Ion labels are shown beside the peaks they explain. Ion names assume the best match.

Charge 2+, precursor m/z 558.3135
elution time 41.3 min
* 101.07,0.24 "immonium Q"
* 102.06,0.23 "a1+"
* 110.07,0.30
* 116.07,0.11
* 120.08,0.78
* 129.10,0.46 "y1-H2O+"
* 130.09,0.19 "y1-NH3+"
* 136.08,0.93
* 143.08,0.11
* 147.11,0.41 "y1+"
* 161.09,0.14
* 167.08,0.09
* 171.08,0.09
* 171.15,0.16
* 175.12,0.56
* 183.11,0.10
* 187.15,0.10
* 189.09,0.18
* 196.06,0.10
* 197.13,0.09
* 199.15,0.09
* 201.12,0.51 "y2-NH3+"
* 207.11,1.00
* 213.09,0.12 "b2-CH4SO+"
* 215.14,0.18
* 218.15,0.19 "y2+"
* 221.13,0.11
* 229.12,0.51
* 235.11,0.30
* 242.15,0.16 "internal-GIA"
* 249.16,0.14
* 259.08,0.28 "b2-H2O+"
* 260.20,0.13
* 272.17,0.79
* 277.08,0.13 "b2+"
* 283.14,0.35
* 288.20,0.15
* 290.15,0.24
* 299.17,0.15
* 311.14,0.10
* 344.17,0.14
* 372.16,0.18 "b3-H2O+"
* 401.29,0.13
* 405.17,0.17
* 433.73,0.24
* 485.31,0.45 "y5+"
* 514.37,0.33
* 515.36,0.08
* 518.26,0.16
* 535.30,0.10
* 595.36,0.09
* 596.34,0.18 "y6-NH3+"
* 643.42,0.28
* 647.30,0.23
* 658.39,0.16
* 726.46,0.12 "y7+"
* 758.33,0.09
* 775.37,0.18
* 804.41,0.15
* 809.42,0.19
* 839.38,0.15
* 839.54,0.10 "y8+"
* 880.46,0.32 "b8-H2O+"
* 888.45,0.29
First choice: EM[Oxidation]IIQPGIAK
Certainty: confident
Modified residues: oxidation on M2; Elemental formula: C49H86N12O15S; Monoisotopic mass: 1114.6056 Da; Precursor error: +6.1 ppm; Intensity explained: 27%; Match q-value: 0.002; Source protein: TBC1 domain family member 13 (TBC1D13, Q9NVG8); Order not shown by the fragments: E1-M2, I4-Q5, P6-I8

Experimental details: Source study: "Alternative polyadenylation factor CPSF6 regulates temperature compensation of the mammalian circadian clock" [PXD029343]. The sample was sourced from Homo sapiens. Conditions of this sample: strain: U-2 OS; material: cells. The proteins had been digested by trypsin. Precursors were fragmented using HCD; instrument: Q Exactive HF.